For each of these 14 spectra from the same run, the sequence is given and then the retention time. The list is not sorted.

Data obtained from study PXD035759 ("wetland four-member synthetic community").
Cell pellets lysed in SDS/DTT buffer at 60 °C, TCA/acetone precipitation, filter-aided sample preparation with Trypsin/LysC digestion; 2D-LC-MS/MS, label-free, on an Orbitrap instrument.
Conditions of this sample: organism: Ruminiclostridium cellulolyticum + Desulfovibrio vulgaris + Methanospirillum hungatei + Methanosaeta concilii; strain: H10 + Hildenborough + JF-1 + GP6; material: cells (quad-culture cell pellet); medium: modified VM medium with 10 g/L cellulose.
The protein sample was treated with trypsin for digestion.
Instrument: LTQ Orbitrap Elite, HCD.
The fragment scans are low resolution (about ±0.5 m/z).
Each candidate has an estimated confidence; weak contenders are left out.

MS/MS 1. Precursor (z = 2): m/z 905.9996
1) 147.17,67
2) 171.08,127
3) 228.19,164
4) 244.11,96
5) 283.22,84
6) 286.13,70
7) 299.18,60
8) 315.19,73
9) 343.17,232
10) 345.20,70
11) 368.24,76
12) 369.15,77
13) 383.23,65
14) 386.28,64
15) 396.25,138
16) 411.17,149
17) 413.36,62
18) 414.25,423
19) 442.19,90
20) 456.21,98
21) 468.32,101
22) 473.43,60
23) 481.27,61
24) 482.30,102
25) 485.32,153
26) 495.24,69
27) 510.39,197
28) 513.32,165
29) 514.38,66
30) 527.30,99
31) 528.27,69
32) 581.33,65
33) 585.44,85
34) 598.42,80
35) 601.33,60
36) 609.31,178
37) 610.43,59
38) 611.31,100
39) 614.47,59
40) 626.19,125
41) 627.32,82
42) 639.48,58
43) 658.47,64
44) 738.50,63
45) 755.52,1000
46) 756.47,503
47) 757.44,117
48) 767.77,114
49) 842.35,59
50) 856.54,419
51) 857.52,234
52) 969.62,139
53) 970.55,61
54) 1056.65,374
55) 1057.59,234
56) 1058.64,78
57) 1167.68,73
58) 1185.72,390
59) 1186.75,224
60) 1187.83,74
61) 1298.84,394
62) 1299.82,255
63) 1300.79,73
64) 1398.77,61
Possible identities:
- AVGADVLESLTPGQQVVK (prob. 0.99)
Matched peaks: y1 = 147.17, b2 = 171.08, b3 = 228.19, b4 = 299.18, y3 = 345.20, a5 = 386.28, b5-H2O = 396.25, b5 = 414.25, y4 = 473.43, a6 or y9^2 = 485.32, b6-H2O = 495.24, b6 = 513.32, b6+i = 514.38, a7 = 598.42, y5 = 601.33, y6 = 658.47, y7-NH3 = 738.50, y7 = 755.52, y7+i = 756.47, b9 = 842.35, y8 = 856.54, y8+i = 857.52, y9 = 969.62, y9+i = 970.55, y10 = 1056.65, y10+i = 1057.59, y11-H2O = 1167.68, y11 = 1185.72, y11+i = 1186.75, y12 = 1298.84, y12+i = 1299.82
Elution time: 45.0 minutes

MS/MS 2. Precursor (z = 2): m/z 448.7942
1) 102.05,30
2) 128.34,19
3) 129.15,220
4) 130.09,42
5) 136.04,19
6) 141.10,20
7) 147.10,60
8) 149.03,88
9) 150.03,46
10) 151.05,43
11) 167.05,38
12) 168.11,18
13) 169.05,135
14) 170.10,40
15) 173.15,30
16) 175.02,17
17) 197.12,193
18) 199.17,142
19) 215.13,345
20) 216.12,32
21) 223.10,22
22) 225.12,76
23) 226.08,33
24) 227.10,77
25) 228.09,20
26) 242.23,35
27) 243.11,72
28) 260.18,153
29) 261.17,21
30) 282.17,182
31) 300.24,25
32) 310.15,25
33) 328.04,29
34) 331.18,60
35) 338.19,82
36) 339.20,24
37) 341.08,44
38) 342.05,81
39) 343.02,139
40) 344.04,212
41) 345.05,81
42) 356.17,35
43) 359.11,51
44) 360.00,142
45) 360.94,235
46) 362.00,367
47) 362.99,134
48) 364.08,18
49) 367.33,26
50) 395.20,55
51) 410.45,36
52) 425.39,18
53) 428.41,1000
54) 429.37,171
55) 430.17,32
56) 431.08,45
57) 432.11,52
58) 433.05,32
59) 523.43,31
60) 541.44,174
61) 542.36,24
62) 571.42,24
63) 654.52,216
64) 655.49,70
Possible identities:
- EILIPALK (prob. 0.99)
Matched peaks: a1 = 102.05, y1-H2O = 129.15, y1 = 147.10, a2 = 215.13, b2-H2O = 225.12, y2-H2O = 242.23, y2 = 260.18, y3 = 331.18, b3-H2O = 338.19, b3 = 356.17, y4 = 428.41, y4+i = 429.37, y5 = 541.44, y5+i = 542.36, y6 = 654.52, y6+i = 655.49
Elution time: 37.3 minutes

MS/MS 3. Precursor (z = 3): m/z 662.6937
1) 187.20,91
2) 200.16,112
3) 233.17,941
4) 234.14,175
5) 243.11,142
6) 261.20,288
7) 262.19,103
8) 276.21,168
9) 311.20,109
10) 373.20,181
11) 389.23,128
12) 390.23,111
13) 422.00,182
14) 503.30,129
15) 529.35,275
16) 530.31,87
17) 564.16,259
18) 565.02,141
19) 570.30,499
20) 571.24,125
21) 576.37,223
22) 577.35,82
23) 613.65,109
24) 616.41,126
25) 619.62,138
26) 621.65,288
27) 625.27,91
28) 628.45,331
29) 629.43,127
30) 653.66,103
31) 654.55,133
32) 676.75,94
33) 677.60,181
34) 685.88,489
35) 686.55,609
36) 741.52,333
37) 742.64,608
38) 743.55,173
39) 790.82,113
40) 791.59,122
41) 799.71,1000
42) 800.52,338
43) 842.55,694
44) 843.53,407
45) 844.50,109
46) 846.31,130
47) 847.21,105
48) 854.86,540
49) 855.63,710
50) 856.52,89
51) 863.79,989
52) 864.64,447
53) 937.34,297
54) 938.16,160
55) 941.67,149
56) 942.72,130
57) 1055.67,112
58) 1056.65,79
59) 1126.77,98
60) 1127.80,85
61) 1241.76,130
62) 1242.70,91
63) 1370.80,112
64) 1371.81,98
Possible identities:
- LFQNIEDANVTIVRPEK (prob. 0.99)
Matched peaks: y3^2 = 187.20, a2 = 233.17, b2 = 261.20, y2 = 276.21, y3 = 373.20, b3 = 389.23, y7^2 = 422.00, b4 = 503.30, y4 = 529.35, y4+i = 530.31, y10^2 or b10-H2O^2 = 564.16, b5 = 616.41, y11^2 = 621.65, y16^3 = 625.27, y5 = 628.45, y5+i = 629.43, y12^2 = 685.88, y6 = 741.52, y13^2 = 742.64, y14^2 = 799.71, y7 = 842.55, y7+i = 843.53, y15^2 = 863.79, y16^2 = 937.34, y8 = 941.67, y9 = 1055.67, y9+i = 1056.65, y10 = 1126.77, y10+i = 1127.80, y11 = 1241.76, y11+i = 1242.70, y12 = 1370.80, y12+i = 1371.81
Elution time: 39.2 minutes

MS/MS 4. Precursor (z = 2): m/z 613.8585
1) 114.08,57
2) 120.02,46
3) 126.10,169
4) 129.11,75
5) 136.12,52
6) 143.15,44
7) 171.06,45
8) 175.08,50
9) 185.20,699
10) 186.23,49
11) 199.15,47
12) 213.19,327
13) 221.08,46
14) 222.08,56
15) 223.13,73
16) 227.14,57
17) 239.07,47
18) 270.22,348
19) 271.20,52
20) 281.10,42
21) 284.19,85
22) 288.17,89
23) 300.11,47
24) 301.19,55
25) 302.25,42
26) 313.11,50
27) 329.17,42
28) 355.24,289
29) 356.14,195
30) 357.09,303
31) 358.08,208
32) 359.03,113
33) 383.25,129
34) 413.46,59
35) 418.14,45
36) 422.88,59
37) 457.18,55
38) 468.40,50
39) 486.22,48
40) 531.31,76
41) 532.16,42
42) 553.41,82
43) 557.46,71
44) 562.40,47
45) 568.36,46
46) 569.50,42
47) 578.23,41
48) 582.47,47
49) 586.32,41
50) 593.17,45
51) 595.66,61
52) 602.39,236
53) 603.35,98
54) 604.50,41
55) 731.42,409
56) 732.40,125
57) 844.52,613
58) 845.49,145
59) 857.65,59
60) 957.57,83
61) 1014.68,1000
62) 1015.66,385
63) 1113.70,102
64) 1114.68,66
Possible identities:
- IVGLLEANELR (prob. 0.99)
Matched peaks: y1 = 175.08, a2 = 185.20, b2 = 213.19, b3 = 270.22, y2 = 288.17, a4 = 355.24, b4 = 383.25, y7^2 = 422.88, a5 = 468.40, y4 = 531.31, y10^2 = 557.46, y5 = 602.39, y5+i = 603.35, y6 = 731.42, y6+i = 732.40, y7 = 844.52, y7+i = 845.49, y8 = 957.57, y9 = 1014.68, y9+i = 1015.66, y10 = 1113.70, y10+i = 1114.68
Elution time: 39.2 minutes

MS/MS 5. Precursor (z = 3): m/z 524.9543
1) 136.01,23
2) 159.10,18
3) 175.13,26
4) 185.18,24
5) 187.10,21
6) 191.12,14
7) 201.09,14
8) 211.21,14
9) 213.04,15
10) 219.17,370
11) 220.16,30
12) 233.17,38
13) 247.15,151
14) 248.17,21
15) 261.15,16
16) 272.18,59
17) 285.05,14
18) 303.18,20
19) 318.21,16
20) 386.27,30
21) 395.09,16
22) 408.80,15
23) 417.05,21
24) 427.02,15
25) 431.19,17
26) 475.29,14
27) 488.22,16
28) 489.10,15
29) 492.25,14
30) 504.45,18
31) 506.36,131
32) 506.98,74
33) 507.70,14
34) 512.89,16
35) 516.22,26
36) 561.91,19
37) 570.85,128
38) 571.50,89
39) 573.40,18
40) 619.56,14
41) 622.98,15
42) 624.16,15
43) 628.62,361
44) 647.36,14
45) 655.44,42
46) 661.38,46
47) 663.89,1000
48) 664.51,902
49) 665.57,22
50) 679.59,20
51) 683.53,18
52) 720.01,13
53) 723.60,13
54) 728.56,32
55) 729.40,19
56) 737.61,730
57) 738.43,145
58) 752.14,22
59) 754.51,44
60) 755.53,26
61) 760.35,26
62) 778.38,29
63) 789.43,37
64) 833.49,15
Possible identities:
- VFADETRPLLQGAR (prob. 0.99)
Matched peaks: y1 = 175.13, a2 = 219.17, b2 = 247.15, y3 = 303.18, y9^2 or b9-H2O^2 = 506.36, y10^2 = 570.85, y11^2 = 628.62, y12^2 = 663.89, b12^2 = 664.51, y13^2 = 737.61, y7 = 754.51, y7+i = 755.53
Elution time: 29.9 minutes

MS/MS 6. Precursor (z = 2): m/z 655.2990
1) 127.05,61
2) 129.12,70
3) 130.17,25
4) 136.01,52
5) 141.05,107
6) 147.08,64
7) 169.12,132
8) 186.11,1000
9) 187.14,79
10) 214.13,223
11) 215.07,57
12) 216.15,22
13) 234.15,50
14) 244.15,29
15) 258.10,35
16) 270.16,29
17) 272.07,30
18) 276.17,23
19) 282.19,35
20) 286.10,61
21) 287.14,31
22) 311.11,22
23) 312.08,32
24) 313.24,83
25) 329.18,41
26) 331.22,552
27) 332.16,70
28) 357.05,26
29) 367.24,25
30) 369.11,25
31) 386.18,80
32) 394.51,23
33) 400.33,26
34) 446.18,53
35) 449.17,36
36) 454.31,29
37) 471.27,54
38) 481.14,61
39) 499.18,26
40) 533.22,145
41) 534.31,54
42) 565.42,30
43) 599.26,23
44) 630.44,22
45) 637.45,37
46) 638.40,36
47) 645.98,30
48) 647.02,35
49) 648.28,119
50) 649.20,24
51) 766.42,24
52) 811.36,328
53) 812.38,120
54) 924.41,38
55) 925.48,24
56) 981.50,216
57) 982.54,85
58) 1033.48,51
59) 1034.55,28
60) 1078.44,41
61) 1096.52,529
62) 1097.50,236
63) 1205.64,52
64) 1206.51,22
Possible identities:
- NVDGIYDSDPSK (prob. 0.99)
Matched peaks: y1-H2O = 129.12, imm. Y = 136.01, y1 = 147.08, a2 = 186.11, b2 = 214.13, y2 = 234.15, b3-H2O = 311.11, b3-NH3 = 312.08, y3-H2O = 313.24, b3 = 329.18, y3 = 331.22, b4-NH3 = 369.11, b4 = 386.18, y4 = 446.18, a5 = 471.27, b5 = 499.18, y5 = 533.22, y5+i = 534.31, y6 = 648.28, y6+i = 649.20, y7 = 811.36, y7+i = 812.38, y8 = 924.41, y8+i = 925.48, y9 = 981.50, y9+i = 982.54, y10-H2O = 1078.44, y10 = 1096.52, y10+i = 1097.50
Elution time: 19.3 minutes

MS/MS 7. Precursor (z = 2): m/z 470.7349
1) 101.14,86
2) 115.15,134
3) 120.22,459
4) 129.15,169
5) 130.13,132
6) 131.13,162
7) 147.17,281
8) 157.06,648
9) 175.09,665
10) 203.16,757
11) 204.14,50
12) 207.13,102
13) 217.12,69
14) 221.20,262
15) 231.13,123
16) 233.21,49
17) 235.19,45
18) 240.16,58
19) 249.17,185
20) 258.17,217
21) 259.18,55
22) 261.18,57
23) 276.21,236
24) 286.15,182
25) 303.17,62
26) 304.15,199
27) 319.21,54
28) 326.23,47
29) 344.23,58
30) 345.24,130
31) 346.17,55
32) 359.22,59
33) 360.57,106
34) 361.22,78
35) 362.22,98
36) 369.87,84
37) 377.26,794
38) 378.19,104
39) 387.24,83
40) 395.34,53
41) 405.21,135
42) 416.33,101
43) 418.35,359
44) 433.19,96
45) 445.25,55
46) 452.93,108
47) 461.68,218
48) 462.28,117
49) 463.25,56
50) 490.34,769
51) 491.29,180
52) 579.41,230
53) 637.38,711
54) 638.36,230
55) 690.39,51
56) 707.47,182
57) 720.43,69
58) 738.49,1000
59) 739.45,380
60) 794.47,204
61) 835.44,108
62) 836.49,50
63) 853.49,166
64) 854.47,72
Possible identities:
- SDTFITEK (prob. 0.99)
Matched peaks: imm. F = 120.22, y1-H2O = 129.15, y1 = 147.17, a2 = 175.09, b2 = 203.16, y2-H2O = 258.17, y2 or a3 = 276.21, b3-H2O = 286.15, b3 = 304.15, y5^2 = 319.21, y3-H2O = 359.22, y6^2 = 369.87, y3 = 377.26, y3+i = 378.19, b4-H2O = 433.19, prec-H2O^2 = 461.68, y4 = 490.34, y4+i = 491.29, y5 = 637.38, y5+i = 638.36, y6-H2O = 720.43, y6 = 738.49, y6+i = 739.45, b7 = 794.47, y7-H2O = 835.44, y7 = 853.49, y7+i = 854.47
Elution time: 16.3 minutes

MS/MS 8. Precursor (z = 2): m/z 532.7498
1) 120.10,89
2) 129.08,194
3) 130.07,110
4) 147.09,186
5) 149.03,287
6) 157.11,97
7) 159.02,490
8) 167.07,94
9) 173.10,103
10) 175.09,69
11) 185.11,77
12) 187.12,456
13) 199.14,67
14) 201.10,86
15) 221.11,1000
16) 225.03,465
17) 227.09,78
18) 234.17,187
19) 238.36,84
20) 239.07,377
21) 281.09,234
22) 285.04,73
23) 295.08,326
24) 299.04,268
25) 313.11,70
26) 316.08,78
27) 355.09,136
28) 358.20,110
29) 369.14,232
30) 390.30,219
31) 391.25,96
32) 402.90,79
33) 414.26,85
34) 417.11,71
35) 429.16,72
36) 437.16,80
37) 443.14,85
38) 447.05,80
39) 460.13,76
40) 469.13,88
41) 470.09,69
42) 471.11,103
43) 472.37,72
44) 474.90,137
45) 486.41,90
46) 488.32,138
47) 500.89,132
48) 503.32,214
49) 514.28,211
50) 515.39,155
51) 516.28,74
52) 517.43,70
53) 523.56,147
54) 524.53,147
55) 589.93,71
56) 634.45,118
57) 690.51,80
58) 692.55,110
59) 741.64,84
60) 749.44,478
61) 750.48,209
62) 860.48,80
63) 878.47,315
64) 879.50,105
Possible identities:
- DAEDMLGVSK (prob. 0.99)
Matched peaks: y1-H2O = 129.08, y1 = 147.09, a2 = 159.02, b2 = 187.12, y2 = 234.17, b3 = 316.08, y4 = 390.30, y5 = 503.32, y6 = 634.45, y7 = 749.44, y7+i = 750.48, y8-H2O = 860.48, y8 = 878.47, y8+i = 879.50
Elution time: 22.0 minutes

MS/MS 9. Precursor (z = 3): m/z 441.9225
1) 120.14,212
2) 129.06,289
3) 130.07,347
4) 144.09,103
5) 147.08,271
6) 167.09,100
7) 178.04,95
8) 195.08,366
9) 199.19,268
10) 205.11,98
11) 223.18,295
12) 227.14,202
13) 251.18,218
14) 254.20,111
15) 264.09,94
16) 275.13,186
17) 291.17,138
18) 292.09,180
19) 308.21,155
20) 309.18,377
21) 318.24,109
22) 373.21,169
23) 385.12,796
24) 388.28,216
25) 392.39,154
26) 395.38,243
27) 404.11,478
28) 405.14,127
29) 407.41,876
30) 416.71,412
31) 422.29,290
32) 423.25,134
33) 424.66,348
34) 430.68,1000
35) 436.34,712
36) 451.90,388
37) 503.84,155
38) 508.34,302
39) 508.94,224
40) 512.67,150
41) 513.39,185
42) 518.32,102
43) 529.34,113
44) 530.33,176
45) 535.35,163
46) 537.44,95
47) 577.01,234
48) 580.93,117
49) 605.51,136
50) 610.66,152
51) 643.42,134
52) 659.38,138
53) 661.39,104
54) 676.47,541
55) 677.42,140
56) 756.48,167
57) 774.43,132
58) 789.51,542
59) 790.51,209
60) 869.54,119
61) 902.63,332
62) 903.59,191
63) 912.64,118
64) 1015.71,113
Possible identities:
- NGHILLFRPEK (prob. 0.99)
Matched peaks: imm. F = 120.14, a2 = 144.09, y1 = 147.08, b3-H2O = 291.17, b3 = 309.18, y3 = 373.21, y9^3 = 385.12, y6^2 = 395.38, y10^3 = 404.11, b4 = 422.29, prec-H2O^3 = 436.34, y7^2 = 451.90, y8^2 = 508.34, y4 = 529.34, b5 = 535.35, y9^2 = 577.01, y10^2 = 605.51, y5-NH3 = 659.38, y5 = 676.47, y5+i = 677.42, y6 = 789.51, y6+i = 790.51, y7 = 902.63, y7+i = 903.59, y8 = 1015.71
Elution time: 39.0 minutes

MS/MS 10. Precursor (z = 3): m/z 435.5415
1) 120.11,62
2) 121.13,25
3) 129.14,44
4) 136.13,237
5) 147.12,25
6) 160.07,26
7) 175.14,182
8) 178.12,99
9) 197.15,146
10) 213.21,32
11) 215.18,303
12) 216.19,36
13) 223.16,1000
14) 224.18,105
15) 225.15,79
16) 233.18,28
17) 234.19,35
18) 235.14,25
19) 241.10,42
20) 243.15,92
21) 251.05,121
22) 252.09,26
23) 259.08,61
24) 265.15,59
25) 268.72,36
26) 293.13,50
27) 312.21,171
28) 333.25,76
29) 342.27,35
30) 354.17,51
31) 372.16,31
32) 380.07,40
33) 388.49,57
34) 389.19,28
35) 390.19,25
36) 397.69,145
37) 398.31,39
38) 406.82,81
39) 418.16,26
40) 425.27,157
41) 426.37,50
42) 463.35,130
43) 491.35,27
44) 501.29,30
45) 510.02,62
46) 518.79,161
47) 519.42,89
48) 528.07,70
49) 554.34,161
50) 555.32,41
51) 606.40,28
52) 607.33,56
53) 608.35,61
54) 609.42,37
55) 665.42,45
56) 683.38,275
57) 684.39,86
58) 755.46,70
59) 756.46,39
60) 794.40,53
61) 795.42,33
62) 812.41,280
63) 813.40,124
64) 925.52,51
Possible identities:
- SYELEEELHR (prob. 0.99)
Matched peaks: imm. Y = 136.13, y1 = 175.14, a2 = 223.16, b2-H2O = 233.18, b2 = 251.05, y2 = 312.21, y5^2 = 342.27, b3 = 380.07, y6-H2O^2 = 397.69, y6^2 or y9^3 = 406.82, y3 = 425.27, y3+i = 426.37, y7^2 = 463.35, y8-H2O^2 = 518.79, y4 = 554.34, y4+i = 555.32, y5 = 683.38, y5+i = 684.39, y6-H2O = 794.40, y6 = 812.41, y6+i = 813.40, y7 = 925.52
Elution time: 25.2 minutes

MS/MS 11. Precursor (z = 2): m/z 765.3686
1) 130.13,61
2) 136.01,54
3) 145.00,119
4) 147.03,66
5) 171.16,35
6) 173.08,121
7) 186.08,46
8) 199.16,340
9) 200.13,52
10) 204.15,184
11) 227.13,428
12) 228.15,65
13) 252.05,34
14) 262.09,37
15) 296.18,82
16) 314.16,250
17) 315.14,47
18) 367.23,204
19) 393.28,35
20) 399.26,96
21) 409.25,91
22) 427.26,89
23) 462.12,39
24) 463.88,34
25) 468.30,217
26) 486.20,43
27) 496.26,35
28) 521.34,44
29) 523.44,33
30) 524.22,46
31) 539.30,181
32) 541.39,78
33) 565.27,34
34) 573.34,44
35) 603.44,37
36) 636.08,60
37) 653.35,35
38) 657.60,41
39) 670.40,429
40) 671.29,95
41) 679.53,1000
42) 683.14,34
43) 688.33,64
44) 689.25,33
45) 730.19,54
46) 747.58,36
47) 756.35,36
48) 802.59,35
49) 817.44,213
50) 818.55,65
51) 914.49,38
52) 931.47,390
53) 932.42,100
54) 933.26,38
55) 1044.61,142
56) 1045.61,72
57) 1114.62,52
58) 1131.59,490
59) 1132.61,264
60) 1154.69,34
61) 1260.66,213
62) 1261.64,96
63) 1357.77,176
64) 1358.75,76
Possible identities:
- ATPESINFMATYGK (prob. 0.99)
Matched peaks: y1-NH3 = 130.13, imm. Y = 136.01, a2 = 145.00, y1 = 147.03, b2 = 173.08, y2-H2O = 186.08, y2 = 204.15, b3-H2O = 252.05, y3 = 367.23, b4 = 399.26, y7^2 = 409.25, y4 = 468.30, b5 = 486.20, y5-H2O = 521.34, y5 = 539.30, y6-NH3 = 653.35, y6 = 670.40, y6+i = 671.29, y12^2 = 679.53, y7 = 817.44, y7+i = 818.55, y8-NH3 = 914.49, y8 = 931.47, y8+i = 932.42, y9 = 1044.61, y10-NH3 = 1114.62, y10 = 1131.59, y10+i = 1132.61, y11 = 1260.66, y11+i = 1261.64, y12 = 1357.77, y12+i = 1358.75
Elution time: 38.2 minutes

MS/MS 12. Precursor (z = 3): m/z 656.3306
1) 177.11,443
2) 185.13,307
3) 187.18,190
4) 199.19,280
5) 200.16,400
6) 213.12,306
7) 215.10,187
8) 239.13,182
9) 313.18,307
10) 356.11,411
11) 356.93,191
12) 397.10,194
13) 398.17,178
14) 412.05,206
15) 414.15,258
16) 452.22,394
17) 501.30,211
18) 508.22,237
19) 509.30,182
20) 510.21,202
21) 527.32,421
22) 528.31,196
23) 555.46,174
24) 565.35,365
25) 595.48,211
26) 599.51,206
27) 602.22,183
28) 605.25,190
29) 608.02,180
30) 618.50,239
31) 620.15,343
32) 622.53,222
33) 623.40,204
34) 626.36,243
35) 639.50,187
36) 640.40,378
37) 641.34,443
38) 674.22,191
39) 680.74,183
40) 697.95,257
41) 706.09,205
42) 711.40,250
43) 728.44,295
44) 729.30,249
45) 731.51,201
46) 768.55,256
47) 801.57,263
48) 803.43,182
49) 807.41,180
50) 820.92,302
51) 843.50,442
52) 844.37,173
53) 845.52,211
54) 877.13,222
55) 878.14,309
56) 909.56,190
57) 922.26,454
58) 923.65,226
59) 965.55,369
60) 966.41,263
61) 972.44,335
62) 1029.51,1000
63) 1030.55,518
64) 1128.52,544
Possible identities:
- QVDAILAQVGEDYISM[Oxidation]AK (prob. 0.99)
Matched peaks: a2 or y2-H2O = 200.16, b4 = 414.15, y4 = 452.22, b5 = 527.32, b5+i = 528.31, y5 = 565.35, b6 = 640.40, b7 = 711.40, y6 = 728.44, y14-H2O^2 = 768.55, y7 = 843.50, y7+i = 844.37, y8 = 972.44, y9 = 1029.51, y9+i = 1030.55, y10 = 1128.52
Elution time: 50.7 minutes

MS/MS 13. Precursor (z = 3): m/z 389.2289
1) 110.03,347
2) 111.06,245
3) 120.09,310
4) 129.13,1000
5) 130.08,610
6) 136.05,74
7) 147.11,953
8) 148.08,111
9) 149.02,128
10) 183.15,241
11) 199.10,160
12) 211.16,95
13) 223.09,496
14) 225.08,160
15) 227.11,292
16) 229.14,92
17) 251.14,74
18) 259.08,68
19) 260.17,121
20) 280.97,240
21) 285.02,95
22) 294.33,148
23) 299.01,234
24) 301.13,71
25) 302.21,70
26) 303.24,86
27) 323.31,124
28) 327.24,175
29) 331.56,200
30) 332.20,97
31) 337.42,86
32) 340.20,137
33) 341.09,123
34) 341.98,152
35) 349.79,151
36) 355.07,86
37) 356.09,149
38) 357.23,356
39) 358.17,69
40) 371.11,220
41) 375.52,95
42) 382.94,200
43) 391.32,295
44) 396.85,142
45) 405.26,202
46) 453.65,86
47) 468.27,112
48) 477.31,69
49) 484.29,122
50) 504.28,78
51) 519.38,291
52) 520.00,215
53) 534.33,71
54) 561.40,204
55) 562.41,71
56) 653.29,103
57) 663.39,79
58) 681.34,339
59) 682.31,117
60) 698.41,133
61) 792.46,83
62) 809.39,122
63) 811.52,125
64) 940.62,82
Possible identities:
- KPEIHGFPIK (prob. 0.99)
Matched peaks: imm. H = 110.03, imm. F = 120.09, y1-H2O = 129.13, y1 = 147.11, y2 = 260.17, b5-H2O^2 = 294.33, b5^2 = 303.24, a3 = 327.24, b6^2 = 331.56, y3-NH3 = 340.20, y6^2 = 349.79, b3 = 355.07, y3 = 357.23, y3+i = 358.17, b7^2 = 405.26, b8^2 = 453.65, b4 = 468.27, y4 = 504.28, y9^2 = 519.38, y5 = 561.40, y5+i = 562.41, y6 = 698.41, b7 = 809.39, y7 = 811.52, y8 = 940.62
Elution time: 32.9 minutes

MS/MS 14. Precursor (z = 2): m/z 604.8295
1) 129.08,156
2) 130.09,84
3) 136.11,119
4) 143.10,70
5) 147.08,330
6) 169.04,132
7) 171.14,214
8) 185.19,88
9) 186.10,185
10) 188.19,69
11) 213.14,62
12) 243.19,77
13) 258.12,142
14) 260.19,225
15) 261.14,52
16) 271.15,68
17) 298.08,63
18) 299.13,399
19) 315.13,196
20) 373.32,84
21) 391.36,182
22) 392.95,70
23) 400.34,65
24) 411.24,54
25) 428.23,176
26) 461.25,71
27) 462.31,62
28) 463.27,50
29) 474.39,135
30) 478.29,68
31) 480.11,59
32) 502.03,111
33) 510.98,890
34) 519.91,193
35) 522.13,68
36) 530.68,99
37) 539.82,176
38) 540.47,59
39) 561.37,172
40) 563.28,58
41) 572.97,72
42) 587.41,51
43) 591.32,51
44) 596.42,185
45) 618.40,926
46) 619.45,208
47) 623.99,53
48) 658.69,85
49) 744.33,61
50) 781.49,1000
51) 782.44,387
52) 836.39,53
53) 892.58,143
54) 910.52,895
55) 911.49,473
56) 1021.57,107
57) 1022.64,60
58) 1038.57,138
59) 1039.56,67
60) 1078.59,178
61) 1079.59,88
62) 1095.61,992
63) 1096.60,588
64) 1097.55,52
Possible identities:
- IGQEYGSTILK (prob. 0.99)
Matched peaks: y1-H2O = 129.08, imm. Y = 136.11, a2 = 143.10, y1 = 147.08, b2 = 171.14, y2-NH3 = 243.19, y2 = 260.19, a3 = 271.15, b3 = 299.13, y3 = 373.32, y7^2 = 391.36, a4 = 400.34, b4-NH3 = 411.24, b4 = 428.23, y4 = 474.39, y9-H2O^2 = 510.98, y9^2 = 519.91, y5 = 561.37, a5 = 563.28, b5 = 591.32, y6 = 618.40, y6+i = 619.45, y7 = 781.49, y7+i = 782.44, b8 = 836.39, y8-H2O = 892.58, y8 = 910.52, y8+i = 911.49, y9-NH3 = 1021.57, y9-NH3+i = 1022.64, y9 = 1038.57, y9+i = 1039.56, y10-NH3 = 1078.59, y10-NH3+i = 1079.59, y10 = 1095.61, y10+i = 1096.60
Elution time: 25.7 minutes